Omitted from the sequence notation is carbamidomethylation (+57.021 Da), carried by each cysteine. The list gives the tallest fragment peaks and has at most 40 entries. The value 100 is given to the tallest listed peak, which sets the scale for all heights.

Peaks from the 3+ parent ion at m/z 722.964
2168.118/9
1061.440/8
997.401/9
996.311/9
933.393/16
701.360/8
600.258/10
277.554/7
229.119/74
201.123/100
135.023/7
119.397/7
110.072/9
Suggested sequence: VEESSASSQHQNGCEM(+15.99)NTR (prob. 60%)
Measured neutral mass: 2165.870 Da
Ion assignments:
m/z 110.07: imm. H
m/z 201.12: a2
m/z 229.12: b2
m/z 997.40: y8
m/z 1061.44: y9-64

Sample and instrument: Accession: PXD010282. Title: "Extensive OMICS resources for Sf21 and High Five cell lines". Organisms in this study: Spodoptera frugiperda and Trichoplusia ni. The peptides come from proteins digested with trypsin. The peak lists were processed by MaxQuant, which moves fragments of known charge to their 1+ m/z.